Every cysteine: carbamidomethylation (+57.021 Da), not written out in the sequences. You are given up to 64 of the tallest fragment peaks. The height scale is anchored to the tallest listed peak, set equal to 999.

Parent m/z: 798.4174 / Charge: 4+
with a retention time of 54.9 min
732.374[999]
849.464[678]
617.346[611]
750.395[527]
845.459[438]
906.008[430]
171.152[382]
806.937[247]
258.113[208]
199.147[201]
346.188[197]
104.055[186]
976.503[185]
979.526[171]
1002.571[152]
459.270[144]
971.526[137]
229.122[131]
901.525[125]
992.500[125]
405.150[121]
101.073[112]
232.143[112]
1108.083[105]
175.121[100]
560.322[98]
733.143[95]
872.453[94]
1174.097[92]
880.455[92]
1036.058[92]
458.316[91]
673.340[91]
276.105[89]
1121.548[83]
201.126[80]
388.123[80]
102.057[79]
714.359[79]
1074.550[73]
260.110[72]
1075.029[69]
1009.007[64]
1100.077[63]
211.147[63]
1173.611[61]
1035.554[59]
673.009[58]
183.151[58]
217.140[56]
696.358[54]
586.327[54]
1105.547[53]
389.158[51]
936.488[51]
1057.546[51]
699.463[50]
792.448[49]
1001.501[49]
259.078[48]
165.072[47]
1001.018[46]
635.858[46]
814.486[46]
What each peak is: y1 (175.121); y2 (232.143); y3 (346.188); y4 (459.270); y5 (560.322); y6 (617.346); y7 (732.374); y8 (845.459); y9 (992.500); y10 (1121.548); b2 (199.147); b15++ (849.464); b16++ (906.008); b17++ (971.526); b18++ (1035.554); b19++ (1100.077); y7-H2O (714.359); y10-CH4SO (1057.546); a2 (171.152); PI-CO internal (183.151); DI-CO internal (201.126); PI internal (211.147); DI internal (229.122); QE internal (258.113); MQ internal (260.110); QEM(ox) internal (405.150); Q immonium (101.073); E immonium (102.057); M immonium (104.055); b18++ M+1 (1036.058)
Best match: VVPIVHNRPIEDVNDIMQEM(ox)IDGTINGR
Estimated confidence: 60%
Other contenders: VVPIVHNRPIEDVNDIM(ox)QEMIDGTINGR - 40%
Precursor neutral mass: 3189.640 Da

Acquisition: Recorded for this sample: material: bacterial cells; medium: meat simulation medium; time: exponential growth phase. Digestion of the proteins employed trypsin. Fragmentation: HCD; instrument: Q Exactive HF-X.